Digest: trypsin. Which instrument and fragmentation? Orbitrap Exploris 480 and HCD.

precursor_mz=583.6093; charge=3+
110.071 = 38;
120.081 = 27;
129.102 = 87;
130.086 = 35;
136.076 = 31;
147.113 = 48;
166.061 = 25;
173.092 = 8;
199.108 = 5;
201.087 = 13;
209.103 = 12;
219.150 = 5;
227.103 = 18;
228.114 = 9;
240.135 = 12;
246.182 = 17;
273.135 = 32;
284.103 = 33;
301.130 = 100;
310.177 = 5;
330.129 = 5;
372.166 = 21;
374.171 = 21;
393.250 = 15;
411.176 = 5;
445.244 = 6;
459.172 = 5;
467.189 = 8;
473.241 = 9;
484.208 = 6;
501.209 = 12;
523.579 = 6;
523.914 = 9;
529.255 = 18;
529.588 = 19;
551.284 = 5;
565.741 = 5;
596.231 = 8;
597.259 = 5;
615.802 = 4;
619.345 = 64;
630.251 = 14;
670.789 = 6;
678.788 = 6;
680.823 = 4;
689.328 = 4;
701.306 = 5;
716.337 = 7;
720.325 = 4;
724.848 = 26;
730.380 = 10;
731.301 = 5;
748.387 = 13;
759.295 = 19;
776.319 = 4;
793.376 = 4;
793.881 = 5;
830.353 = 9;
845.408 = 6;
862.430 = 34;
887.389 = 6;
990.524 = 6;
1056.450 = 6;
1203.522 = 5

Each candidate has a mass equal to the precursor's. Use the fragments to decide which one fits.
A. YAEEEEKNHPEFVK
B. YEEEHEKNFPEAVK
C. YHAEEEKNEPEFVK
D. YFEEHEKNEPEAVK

YHAEEEKNEPEFVK, labeled C. Matching the b and y ions to the spectrum gives 8 for A, 3 for B, 19 for C and 3 for D.

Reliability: almost certain
Ion assignments: 147.113: y1; 246.182: y2; 393.250: y3; 619.345: y5; 310.177: y5++; 748.387: y6; 862.430: y7; 990.524: y8; 689.328: y11++; 724.848: y12++; 793.376: y13++; 529.255: y13+++; 301.130: b2; 372.166: b3; 501.209: b4; 630.251: b5; 759.295: b6; 887.389: b7; 565.741: b9++; 678.788: b11++; 129.102: y1-H2O; 130.086: y1-NH3; 730.380: y6-H2O; 845.408: y7-NH3; 551.284: y9-H2O++; 615.802: y10-H2O++; 680.823: y11-NH3++; 716.337: y12-NH3++; 273.135: a2; 731.301: a6; 173.092: internal AE-CO; 199.108: internal EP-CO; 201.087: internal AE; 209.103: internal HA; 227.103: internal EP; 330.129: internal AEE; 374.171: internal PEF; 459.172: internal AEEE; 467.189: internal HAEE; 473.241: internal PEFV; 110.071: immonium H; 120.081: immonium F; 136.076: immonium Y; 529.588: y13+++ isotope; 793.881: y13++ isotope